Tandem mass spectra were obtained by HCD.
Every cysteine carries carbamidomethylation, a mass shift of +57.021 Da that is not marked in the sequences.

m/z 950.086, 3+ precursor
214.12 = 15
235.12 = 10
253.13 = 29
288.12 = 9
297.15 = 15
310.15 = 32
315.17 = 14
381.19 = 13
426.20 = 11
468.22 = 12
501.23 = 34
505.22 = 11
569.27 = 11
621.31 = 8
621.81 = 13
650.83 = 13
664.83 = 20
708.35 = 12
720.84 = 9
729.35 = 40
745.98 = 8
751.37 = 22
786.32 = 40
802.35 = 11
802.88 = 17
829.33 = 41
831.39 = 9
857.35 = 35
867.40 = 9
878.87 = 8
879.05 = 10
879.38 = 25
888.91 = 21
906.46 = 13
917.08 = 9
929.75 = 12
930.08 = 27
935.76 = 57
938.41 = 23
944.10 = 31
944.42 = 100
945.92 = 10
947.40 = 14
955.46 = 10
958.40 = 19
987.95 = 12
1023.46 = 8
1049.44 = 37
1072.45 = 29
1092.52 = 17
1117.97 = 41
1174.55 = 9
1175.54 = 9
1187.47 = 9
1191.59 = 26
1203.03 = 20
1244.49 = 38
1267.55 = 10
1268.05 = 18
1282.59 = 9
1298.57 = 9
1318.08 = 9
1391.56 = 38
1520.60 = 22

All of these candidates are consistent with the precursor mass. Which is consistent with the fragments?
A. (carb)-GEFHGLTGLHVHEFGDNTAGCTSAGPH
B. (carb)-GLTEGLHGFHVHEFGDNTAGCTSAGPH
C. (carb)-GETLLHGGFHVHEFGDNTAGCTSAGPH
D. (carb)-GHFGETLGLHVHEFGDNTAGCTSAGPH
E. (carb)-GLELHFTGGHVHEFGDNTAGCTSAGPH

Candidate B: (carb)-GLTEGLHGFHVHEFGDNTAGCTSAGPH.

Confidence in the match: high, 99%
Fragment matches: 944.42 prec-NH3(3+), 829.33 y16(2+), 1117.97 y21(2+), 786.32 y8, 729.35 b13(2+), 1391.56 y14, 1244.49 y13, 1049.44 y20(2+), 857.35 y9, 501.23 b5, 310.15 y3, 1072.45 y11, 253.13 y2, 1191.59 b11, 879.38 y25(3+) M+1, 751.37 b7, 1520.60 y15, 888.91 b16(2+), 664.83 b12(2+), 1203.03 y23(2+), 958.40 y10, 1268.05 y24(2+) M+1, 1092.52 b10, 802.88 b14(2+), 214.12 b2, 297.15 b3-H2O, 947.40 y18(2+), 315.17 b3, 381.19 y4, 468.22 y5, 569.27 y6, 426.20 b4-H2O, 879.05 y25(3+), 1267.55 y24(2+), 235.12 y2-H2O, 955.46 b9, 945.92 b17(2+), 1298.57 b25(2+), 288.12 int(TEG), 1187.47 y12, 831.39 b15(2+), 878.87 y17(2+), 1023.46 b19-NH3(2+)